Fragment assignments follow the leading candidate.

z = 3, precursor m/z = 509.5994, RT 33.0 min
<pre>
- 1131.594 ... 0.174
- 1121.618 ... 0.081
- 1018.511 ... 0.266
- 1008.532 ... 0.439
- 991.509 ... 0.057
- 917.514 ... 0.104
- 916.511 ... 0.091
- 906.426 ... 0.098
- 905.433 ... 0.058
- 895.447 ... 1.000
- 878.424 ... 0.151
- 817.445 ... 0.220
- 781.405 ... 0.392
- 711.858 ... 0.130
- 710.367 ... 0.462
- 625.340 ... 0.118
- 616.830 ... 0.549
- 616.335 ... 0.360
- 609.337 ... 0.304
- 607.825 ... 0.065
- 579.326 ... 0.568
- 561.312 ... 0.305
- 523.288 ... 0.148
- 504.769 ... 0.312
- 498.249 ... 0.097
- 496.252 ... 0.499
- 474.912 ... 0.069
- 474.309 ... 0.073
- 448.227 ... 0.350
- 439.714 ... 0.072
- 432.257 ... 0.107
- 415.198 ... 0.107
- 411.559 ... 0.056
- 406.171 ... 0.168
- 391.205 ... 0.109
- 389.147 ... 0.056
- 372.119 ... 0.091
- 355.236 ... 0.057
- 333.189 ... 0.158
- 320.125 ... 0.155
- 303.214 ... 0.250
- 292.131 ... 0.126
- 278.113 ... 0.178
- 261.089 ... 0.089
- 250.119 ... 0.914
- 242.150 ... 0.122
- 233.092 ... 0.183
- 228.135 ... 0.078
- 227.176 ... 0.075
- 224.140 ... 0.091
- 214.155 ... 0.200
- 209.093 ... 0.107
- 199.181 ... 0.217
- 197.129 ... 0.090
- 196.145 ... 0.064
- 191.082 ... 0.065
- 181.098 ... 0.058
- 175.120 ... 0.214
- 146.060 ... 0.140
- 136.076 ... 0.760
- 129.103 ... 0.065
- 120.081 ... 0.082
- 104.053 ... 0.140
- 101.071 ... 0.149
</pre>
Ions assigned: {"175.12": "y1+ +R", "303.21": "y2+ +K", "432.26": "y3+ +E", "579.33": "y4+ +F", "710.37": "y5+ +M", "781.41": "y6+ +A", "391.21": "y6++", "895.45": "y7+ +N", "448.23": "y7++", "1008.53": "y8+ +I", "504.77": "y8++", "1121.62": "y9+ +L", "561.31": "y9++", "625.34": "y10++ +Q", "278.11": "b2+ +NY", "406.17": "b3+ +Q", "878.42": "y7-NH3+", "439.71": "y7-NH3++", "991.51": "y8-NH3+", "496.25": "y8-NH3++", "616.34": "y10-H2O++", "616.83": "y10-NH3++", "261.09": "b2-NH3+", "389.15": "b3-NH3+", "250.12": "a2+", "199.18": "internal LI-CO", "214.16": "internal QL-CO", "227.18": "internal LI", "228.14": "internal IN", "242.15": "internal QL", "292.13": "internal YQ", "355.24": "internal QLI", "101.07": "immonium Q", "104.05": "immonium M", "120.08": "immonium F", "136.08": "immonium Y"}
First choice: NYQLINAMFEKR - 99%
Molecular formula: C68H107N19O19S
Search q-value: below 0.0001
Order not shown by the fragments: N1-Y2

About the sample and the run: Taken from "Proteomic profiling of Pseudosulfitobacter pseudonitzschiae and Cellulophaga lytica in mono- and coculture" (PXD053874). Species listed for the study: Cellulophaga lytica and Pseudosulfitobacter pseudonitzschiae. Experimental condition: material: cells from agar colonies; medium: RMAR agar (1.2% agar). Protein cleavage by trypsin. Instrument and fragmentation method: Orbitrap Exploris 480, HCD.